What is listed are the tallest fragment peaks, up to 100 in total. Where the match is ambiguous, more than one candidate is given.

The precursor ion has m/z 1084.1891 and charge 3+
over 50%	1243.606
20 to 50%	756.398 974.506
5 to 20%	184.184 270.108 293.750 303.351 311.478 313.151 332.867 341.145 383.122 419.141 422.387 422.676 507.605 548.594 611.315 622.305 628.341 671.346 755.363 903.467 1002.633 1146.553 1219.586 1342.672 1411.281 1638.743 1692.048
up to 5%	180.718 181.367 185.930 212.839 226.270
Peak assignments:
628.341	y5
756.398	y7 +GA
903.467	y8 +F
974.506	y9 +A
1146.553	y11 +GD
1243.606	y12 +P
622.305	y12^2+
1342.672	y13 +V
419.141	b4
611.315	y5-NH3
270.108	internal PGD
341.145	internal PEN
Interpretation: DSTDVAEYLLTEHYVATVPGDAFGAPENLR (prob. 0.90)
Calculated monoisotopic mass: 3249.5466 Da
Intensity explained: 64%
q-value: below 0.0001
Taxon: Chlorobaculum tepidum

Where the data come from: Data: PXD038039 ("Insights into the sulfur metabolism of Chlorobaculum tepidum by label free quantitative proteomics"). organism=Chlorobaculum tepidum TLS. Sample details: material: whole cell lysate; time: 40 hours post incubation. Proteins were cut into peptides with trypsin. Fragmentation = HCD.